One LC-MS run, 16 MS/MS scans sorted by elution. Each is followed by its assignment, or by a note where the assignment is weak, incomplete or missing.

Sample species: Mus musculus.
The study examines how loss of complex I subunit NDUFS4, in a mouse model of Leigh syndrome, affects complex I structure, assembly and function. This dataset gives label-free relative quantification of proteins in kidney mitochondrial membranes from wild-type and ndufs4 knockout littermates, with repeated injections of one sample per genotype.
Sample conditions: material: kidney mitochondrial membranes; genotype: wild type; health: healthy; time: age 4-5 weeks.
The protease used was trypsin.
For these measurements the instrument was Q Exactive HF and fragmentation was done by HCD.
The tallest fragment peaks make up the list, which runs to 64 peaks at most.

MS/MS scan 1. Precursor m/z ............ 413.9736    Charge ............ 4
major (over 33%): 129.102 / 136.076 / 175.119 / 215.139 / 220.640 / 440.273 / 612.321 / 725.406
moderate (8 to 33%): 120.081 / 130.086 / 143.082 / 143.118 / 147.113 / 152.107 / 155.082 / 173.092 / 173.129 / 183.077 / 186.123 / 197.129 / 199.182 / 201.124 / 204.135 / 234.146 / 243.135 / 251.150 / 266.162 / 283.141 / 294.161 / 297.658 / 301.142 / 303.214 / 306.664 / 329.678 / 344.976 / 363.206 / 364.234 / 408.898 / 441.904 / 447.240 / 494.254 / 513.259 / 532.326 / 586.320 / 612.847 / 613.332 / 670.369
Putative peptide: LEAN[+0.9840]GKNSIIGDHKR
Confidence: fairly high
Formula: C69H117N23O24; Precursor mass error: +0.7 ppm
Assignments:
  173.129 internal SI-CO
  175.119 y1
  186.123 internal GK
  201.124 internal SI
  215.139 a2
  220.640 y3^2
  243.135 b2
  266.162 internal HK
  297.658 y5-H2O^2
  303.214 y2
  306.664 y5^2
  363.206 y6^2
  408.898 y11^3
  440.273 y3
  447.240 y12^3
  612.321 y5
  612.847 y11^2
  725.406 y6

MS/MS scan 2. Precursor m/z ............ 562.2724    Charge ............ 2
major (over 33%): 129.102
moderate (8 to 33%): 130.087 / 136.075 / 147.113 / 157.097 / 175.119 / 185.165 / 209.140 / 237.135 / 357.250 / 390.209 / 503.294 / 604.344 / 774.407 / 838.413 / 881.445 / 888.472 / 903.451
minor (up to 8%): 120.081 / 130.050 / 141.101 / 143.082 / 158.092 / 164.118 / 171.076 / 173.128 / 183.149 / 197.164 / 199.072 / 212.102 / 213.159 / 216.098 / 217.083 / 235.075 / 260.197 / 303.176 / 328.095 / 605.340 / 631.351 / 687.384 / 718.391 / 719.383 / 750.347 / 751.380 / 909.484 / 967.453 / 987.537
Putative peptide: GVESM[+15.9949]TLSQR
Confidence: high
Formula: C44H78N14O18S; Precursor mass error: -3.3 ppm; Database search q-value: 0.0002
Assignments:
  129.102 a2
  157.097 b2
  158.092 y1-NH3
  175.119 y1
  199.072 internal ES-H2O
  216.098 internal SQ
  217.083 internal ES
  235.075 internal SM[+15.9949]
  303.176 y2
  390.209 y3
  503.294 y4
  604.344 y5
  751.380 y6
  774.407 y7-CH4SO
  838.413 y7
  903.451 y8-CH4SO
  967.453 y8

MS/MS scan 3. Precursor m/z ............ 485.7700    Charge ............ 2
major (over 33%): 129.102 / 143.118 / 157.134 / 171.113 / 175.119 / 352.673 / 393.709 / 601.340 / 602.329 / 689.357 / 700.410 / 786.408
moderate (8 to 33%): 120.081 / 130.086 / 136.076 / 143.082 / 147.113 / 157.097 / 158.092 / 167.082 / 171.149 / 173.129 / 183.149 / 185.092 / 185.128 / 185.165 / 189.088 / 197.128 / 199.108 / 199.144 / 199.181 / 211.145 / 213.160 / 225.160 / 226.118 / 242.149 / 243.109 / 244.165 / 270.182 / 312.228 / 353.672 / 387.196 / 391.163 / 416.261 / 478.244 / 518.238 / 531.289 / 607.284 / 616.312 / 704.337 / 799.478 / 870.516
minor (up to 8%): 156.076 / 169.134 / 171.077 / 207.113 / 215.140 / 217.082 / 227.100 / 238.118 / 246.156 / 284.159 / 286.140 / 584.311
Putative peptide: AIPSADQIR
Confidence: high
Formula: C41H71N13O14; Precursor mass error: +1.1 ppm; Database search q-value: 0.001
Assignments:
  157.134 a2
  158.092 y1-NH3
  175.119 y1
  185.128 b2
  393.709 y7^2
  416.261 y3
  531.289 y4
  584.311 y5-H2O
  602.329 y5
  689.357 y6
  786.408 y7

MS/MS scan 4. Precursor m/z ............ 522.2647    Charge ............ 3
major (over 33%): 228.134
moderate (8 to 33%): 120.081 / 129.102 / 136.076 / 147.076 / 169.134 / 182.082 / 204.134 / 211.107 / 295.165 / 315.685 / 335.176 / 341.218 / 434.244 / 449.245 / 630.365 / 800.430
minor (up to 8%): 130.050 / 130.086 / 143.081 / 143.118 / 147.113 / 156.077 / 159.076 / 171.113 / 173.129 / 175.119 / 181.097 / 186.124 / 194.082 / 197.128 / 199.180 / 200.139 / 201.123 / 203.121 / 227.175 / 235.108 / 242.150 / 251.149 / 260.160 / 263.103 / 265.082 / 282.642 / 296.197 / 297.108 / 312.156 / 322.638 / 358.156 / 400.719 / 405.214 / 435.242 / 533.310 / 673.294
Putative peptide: NPSHLEAADPVVMGK
Confidence: fairly high
Formula: C67H109N19O22S; Precursor mass error: +0.5 ppm; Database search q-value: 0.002
Assignments:
  129.102 y1-H2O
  130.086 y1-NH3
  147.113 y1
  186.124 y2-H2O
  204.134 y2
  315.685 y6^2
  335.176 y3
  434.244 y4
  533.310 y5
  630.365 y6

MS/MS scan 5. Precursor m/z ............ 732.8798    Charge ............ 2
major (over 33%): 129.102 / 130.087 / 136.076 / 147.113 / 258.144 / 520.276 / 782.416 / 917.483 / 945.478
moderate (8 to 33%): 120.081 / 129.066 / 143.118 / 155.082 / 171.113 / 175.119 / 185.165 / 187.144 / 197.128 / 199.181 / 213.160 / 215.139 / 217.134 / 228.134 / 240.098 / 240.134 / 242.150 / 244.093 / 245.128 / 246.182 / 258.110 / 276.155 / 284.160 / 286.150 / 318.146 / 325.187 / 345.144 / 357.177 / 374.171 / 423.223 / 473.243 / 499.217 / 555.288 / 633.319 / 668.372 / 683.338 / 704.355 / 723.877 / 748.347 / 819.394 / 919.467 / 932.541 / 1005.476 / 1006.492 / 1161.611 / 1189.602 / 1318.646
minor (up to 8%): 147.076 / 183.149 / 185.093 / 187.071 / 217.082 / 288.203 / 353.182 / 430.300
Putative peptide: REPATINYPFEK
Confidence: high
Formula: C67H101N17O20; Precursor mass error: +2.8 ppm; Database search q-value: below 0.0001
Assignments:
  120.081 immonium F
  129.102 y1-H2O
  130.087 y1-NH3
  136.076 immonium Y
  147.113 y1
  187.144 internal TI-CO
  197.128 internal TI-H2O
  215.139 internal TI
  217.134 internal PF-CO
  228.134 internal IN
  245.128 internal PF
  258.144 y2-H2O
  276.155 y2
  286.150 b2
  374.171 internal PFE
  423.223 y3
  473.243 b8^2
  520.276 y4
  555.288 b5
  668.372 b6
  683.338 y5
  723.877 prec-H2O^2
  782.416 b7
  917.483 a8
  945.478 b8
  1161.611 a10
  1189.602 b10
  1318.646 b11

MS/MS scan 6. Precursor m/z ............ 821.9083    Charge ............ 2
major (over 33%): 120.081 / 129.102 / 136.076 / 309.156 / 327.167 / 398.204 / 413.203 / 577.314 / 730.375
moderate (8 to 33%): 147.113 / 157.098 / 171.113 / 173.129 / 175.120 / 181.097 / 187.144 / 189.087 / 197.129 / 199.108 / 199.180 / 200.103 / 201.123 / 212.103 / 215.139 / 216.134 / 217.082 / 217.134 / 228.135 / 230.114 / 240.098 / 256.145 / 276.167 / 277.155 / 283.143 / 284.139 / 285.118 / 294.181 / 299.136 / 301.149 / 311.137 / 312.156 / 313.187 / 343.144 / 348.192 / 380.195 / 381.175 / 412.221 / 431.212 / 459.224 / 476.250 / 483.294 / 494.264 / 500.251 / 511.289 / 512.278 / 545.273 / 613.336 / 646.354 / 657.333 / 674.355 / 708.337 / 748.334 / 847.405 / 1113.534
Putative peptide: DTLTVVTADHSHVFT
Confidence: low
Assignments:
  120.081 immonium F
  189.087 a2
  217.082 b2
  312.156 b3-H2O
  348.192 y3-H2O
  413.203 b4-H2O
  431.212 b4
  512.278 b5-H2O
  657.333 y12^2
  1113.534 y10

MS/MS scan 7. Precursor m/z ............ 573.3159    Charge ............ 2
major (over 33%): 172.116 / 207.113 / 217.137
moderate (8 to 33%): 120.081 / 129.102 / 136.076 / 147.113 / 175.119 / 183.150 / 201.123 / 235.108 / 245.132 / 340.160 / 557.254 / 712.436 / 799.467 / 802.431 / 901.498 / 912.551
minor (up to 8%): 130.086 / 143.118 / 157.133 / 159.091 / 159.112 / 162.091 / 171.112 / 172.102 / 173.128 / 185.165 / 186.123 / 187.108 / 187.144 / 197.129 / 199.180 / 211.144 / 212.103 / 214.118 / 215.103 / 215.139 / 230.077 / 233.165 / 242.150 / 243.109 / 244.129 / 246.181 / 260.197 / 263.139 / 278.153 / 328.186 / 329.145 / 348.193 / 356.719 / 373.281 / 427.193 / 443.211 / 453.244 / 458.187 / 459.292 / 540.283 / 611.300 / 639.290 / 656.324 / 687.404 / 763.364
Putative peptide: MIVDLDNVVK
Confidence: high
Formula: C50H88N12O16S; Precursor mass error: +0.9 ppm; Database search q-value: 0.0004
Assignments:
  129.102 y1-H2O
  130.086 y1-NH3
  147.113 y1
  217.137 a2
  245.132 b2
  246.181 y2
  328.186 internal IVD
  329.145 internal DNV
  443.211 internal VDLD
  458.187 internal DLDN
  459.292 y4
  687.404 y6
  802.431 y7
  901.498 y8

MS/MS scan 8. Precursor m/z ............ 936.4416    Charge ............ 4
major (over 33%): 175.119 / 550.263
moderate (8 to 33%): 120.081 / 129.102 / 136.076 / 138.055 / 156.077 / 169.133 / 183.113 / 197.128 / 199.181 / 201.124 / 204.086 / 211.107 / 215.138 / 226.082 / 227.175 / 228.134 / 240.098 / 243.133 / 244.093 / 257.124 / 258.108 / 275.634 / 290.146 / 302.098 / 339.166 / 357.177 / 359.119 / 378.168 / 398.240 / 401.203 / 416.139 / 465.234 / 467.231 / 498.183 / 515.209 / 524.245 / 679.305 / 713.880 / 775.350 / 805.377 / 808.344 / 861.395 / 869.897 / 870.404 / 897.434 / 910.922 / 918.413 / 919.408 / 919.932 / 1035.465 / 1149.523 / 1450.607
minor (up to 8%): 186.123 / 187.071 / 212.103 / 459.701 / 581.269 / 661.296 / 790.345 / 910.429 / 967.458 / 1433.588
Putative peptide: EVQQGGPADKAGLENEDVIIEVN[+0.9840]GENVQEEPYDR picked at isotope +1
Confidence: fairly high
Formula: C157H245N43O63
Assignments:
  136.076 immonium Y
  175.119 y1
  187.071 internal AD
  199.181 internal II-CO
  201.124 a2
  211.107 b2-H2O
  212.103 internal GGP
  215.138 internal LE-CO
  226.082 internal EN-H2O
  227.175 internal II
  228.134 internal VQ
  240.098 internal QE-H2O
  243.133 internal LE
  244.093 internal EN
  257.124 internal QQ
  258.108 internal QE
  275.634 y4^2
  290.146 y2
  302.098 internal N[+0.9840]GE
  339.166 b3-H2O
  357.177 b3
  359.119 internal NED
  416.139 internal N[+0.9840]GEN
  459.701 y7-H2O^2
  524.245 b5-H2O
  550.263 y4
  581.269 b6-H2O
  661.296 y5-H2O
  679.305 y5
  808.344 y6
  869.897 b17^2
  870.404 b17^2 M+1
  910.429 b18-H2O^2
  910.922 b18-NH3^2
  967.458 b19-NH3^2
  1035.465 y8
  1149.523 y9
  1433.588 y12-NH3
  1450.607 y12

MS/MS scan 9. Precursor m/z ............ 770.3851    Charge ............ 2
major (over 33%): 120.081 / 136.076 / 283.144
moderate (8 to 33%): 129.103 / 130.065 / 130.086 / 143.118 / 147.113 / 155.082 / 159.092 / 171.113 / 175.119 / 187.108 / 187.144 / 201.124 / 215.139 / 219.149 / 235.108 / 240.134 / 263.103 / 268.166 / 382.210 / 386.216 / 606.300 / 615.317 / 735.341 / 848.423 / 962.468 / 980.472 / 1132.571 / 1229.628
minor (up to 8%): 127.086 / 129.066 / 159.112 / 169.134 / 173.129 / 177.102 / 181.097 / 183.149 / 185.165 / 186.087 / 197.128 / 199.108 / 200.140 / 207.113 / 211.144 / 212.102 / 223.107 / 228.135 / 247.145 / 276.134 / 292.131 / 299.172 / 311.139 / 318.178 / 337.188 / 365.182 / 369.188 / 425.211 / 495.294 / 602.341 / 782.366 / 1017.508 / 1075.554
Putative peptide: YFPGLNLEGYPNR
Confidence: high
Formula: C72H102N18O20; Precursor mass error: +2.5 ppm; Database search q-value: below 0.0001
Assignments:
  120.081 immonium F
  127.086 internal PG-CO
  136.076 immonium Y
  143.118 internal GL-CO
  155.082 internal PG
  171.113 internal GL
  175.119 y1
  200.140 internal LN-CO
  212.102 internal PN
  228.135 internal LN
  268.166 internal PGL
  283.144 a2
  311.139 b2
  369.188 y3-NH3
  382.210 internal PGLN
  386.216 y3
  495.294 internal PGLNL
  606.300 y5
  615.317 y11^2
  735.341 y6
  848.423 y7
  962.468 y8
  1075.554 y9
  1132.571 y10
  1229.628 y11

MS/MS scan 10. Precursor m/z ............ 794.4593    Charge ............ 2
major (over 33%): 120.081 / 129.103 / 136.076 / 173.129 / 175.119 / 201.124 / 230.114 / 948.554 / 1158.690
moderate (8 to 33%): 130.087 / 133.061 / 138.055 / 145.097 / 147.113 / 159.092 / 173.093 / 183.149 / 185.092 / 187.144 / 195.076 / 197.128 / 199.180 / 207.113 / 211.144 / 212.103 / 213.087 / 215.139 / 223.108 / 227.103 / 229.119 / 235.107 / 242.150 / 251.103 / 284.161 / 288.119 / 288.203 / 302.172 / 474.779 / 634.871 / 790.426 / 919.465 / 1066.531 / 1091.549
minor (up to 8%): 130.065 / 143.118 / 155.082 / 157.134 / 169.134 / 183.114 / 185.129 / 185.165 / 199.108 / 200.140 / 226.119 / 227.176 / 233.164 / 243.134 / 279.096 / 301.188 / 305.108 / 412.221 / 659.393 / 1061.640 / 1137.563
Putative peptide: SITQPLPSSYLIIR
Confidence: high
Formula: C73H122N18O21; Precursor mass error: +0.5 ppm; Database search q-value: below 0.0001
Assignments:
  136.076 immonium Y
  173.129 a2
  175.119 y1
  183.114 b2-H2O
  183.149 internal PL-CO
  185.092 internal PS
  187.144 internal IT-CO
  197.128 internal IT-H2O
  199.180 internal LI-CO
  201.124 b2
  211.144 internal PL
  212.103 internal TQ-H2O
  215.139 internal IT
  223.108 internal SY-CO
  226.119 internal QP
  227.176 internal LI
  230.114 internal TQ
  251.103 internal SY
  284.161 b3-H2O
  288.203 y2
  302.172 b3
  412.221 b4-H2O
  474.779 y8^2
  634.871 y11-H2O^2
  948.554 y8
  1061.640 y9
  1158.690 y10

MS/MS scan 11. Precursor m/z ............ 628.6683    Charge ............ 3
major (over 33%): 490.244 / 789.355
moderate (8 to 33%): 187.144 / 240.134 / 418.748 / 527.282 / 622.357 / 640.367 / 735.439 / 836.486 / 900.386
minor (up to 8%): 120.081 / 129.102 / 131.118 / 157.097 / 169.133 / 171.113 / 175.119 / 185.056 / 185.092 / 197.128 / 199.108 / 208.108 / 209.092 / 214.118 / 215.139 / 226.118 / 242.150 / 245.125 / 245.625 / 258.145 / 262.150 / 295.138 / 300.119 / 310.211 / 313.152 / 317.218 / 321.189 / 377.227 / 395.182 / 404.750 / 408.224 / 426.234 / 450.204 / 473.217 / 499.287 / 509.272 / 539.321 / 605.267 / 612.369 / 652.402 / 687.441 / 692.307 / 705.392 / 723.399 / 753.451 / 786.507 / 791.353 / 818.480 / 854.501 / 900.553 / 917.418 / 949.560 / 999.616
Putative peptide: TPAGSLLLTIQPSDPMSR
Confidence: high
Formula: C81H138N22O27S; Precursor mass error: +0.4 ppm; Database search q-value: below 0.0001
Assignments:
  157.097 internal PS-CO
  171.113 a2
  175.119 y1
  185.092 internal PS
  187.144 internal LT-CO
  197.128 internal LT-H2O
  199.108 b2
  215.139 internal LT
  226.118 internal QP
  240.134 internal GSL-H2O
  242.150 a3
  245.125 y2-NH3
  245.625 y4^2
  258.145 internal GSL
  262.150 y2
  295.138 internal QPS-H2O
  300.119 internal PSD
  313.152 internal QPS
  395.182 y7^2
  426.234 internal IQPS
  450.204 y8-H2O^2
  473.217 y4-NH3
  490.244 y4
  499.287 a6
  509.272 b6-H2O
  527.282 b6
  539.321 internal PAGSLL
  605.267 y5
  612.369 a7
  622.357 b7-H2O
  640.367 b7
  692.307 y6
  735.439 b8-H2O
  753.451 b8
  789.355 y7
  836.486 b9-H2O
  854.501 b9
  900.386 y8-NH3
  917.418 y8

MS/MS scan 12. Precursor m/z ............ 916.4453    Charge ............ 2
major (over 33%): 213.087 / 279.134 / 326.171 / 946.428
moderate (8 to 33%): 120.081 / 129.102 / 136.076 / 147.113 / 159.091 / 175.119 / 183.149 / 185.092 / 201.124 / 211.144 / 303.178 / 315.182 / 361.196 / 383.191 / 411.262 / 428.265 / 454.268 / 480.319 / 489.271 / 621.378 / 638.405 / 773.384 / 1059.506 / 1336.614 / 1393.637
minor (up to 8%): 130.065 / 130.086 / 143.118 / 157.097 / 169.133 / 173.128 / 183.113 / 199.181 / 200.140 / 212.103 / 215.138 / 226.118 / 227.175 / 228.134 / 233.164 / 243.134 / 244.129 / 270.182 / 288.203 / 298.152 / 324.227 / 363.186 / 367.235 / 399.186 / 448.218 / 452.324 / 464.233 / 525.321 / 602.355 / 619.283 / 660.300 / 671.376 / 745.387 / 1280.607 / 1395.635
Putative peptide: IPDIGGGYIPTEEEWR
Confidence: high
Formula: C83H122N20O27; Precursor mass error: -1.5 ppm; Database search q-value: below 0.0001
Assignments:
  136.076 immonium Y
  159.091 immonium W
  175.119 y1
  183.149 a2
  211.144 b2
  228.134 internal IGG
  326.171 b3
  361.196 y2
  383.191 internal PDIG
  619.283 y4
  660.300 y11-NH3^2
  745.387 a8
  773.384 b8
  946.428 y7
  1059.506 y8
  1336.614 y11
  1393.637 y12

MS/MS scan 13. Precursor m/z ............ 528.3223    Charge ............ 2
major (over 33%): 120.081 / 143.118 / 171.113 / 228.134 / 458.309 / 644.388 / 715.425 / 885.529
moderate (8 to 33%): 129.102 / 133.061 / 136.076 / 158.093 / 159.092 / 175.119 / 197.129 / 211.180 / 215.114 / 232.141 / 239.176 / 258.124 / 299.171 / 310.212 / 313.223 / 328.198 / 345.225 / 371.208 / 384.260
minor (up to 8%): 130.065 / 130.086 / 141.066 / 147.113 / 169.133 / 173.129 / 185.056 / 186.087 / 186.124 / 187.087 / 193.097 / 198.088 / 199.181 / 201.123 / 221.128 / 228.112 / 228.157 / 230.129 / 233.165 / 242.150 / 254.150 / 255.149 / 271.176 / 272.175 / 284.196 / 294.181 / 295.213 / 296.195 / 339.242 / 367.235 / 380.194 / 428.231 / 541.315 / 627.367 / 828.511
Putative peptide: GLGLAWIIGR
Confidence: high
Formula: C50H82N14O11; Precursor mass error: +1.2 ppm; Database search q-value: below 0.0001
Assignments:
  143.118 a2
  158.093 y1-NH3
  159.092 immonium W
  171.113 b2
  175.119 y1
  215.114 y2-NH3
  228.134 b3
  230.129 internal AW-CO
  232.141 y2
  242.150 internal GLA
  258.124 internal AW
  284.196 internal LGL
  328.198 y3-NH3
  345.225 y3
  371.208 internal LAW
  428.231 internal GLAW
  458.309 y4
  627.367 y5-NH3
  644.388 y5
  715.425 y6
  828.511 y7
  885.529 y8

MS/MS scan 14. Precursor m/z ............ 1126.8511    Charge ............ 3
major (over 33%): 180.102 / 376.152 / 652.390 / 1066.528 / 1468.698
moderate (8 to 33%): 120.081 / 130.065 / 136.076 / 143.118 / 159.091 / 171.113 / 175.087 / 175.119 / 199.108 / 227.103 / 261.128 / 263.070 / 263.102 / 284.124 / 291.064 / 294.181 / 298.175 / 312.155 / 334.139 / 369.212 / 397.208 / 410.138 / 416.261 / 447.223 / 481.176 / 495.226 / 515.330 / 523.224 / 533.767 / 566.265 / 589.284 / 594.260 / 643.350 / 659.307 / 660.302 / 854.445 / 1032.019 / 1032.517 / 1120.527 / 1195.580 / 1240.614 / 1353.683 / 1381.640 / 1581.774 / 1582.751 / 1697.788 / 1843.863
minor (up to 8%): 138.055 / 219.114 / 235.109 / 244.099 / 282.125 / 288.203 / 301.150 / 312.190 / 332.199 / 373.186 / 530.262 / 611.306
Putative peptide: LM[+15.9949]DFAIEEGDPEGIFDLSWEPDSDHVQLR picked at isotope +2
Confidence: high
Formula: C149H218N36O52S; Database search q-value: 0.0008
Assignments:
  120.081 immonium F
  143.118 internal GI-CO
  159.091 immonium W
  171.113 internal GI
  175.119 y1
  199.108 internal PE-CO
  219.114 internal FA
  227.103 internal PE
  235.109 internal DF-CO
  261.128 b2
  263.070 internal M[+15.9949]D
  263.102 internal DF
  284.124 internal PEG
  288.203 y2
  312.155 b3-CH4SO
  332.199 internal FAI
  334.139 internal DFA
  376.152 b3
  397.208 internal PEGI
  410.138 internal M[+15.9949]DF
  416.261 y3
  447.223 internal DFAI
  481.176 internal M[+15.9949]DFA
  495.226 a4
  515.330 y4
  523.224 b4
  530.262 b5-CH4SO
  533.767 y9^2
  566.265 a5
  589.284 y10-H2O^2
  594.260 b5
  643.350 b6-CH4SO
  652.390 y5
  659.307 internal PEGIFD
  854.445 y7
  1066.528 y9
  1120.527 y19^2
  1195.580 y10
  1381.640 y11
  1468.698 y12
  1581.774 y13
  1843.863 y15

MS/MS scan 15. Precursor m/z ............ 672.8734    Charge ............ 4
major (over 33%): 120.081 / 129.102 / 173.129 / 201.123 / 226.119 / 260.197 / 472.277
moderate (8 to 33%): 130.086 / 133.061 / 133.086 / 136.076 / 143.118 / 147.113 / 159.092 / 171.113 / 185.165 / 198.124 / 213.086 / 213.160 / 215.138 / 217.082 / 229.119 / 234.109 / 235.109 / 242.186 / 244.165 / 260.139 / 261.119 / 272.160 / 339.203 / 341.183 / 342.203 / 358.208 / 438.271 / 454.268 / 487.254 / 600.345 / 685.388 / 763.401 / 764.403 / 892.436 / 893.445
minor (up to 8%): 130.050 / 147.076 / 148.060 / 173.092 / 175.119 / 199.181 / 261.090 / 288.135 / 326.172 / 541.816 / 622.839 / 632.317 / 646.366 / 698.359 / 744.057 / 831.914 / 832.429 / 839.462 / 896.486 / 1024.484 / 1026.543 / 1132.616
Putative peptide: SLPQLVEMIADHQIETGLLKPDLK
Confidence: low
Assignments:
  129.102 y1-H2O
  130.086 y1-NH3
  147.113 y1
  173.129 a2
  201.123 b2
  242.186 y2-H2O
  260.197 y2
  272.160 internal TGL
  326.172 internal PDL
  339.203 internal LPQ
  341.183 internal KPD
  342.203 internal LVE
  438.271 internal PQLV
  454.268 y4-H2O
  472.277 y4
  622.839 y22^4
  698.359 internal PQLVEM
  839.462 y15^2

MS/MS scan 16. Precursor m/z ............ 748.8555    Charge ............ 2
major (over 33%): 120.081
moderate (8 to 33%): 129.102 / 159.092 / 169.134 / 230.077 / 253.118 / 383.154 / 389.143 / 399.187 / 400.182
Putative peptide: DNLGFPVSDWLFS
Confidence: medium
Assignments:
  120.081 immonium F
  159.092 immonium W
  230.077 b2
  253.118 y2
  383.154 b4-NH3
  389.143 internal SDW
  399.187 internal PVSD
  400.182 b4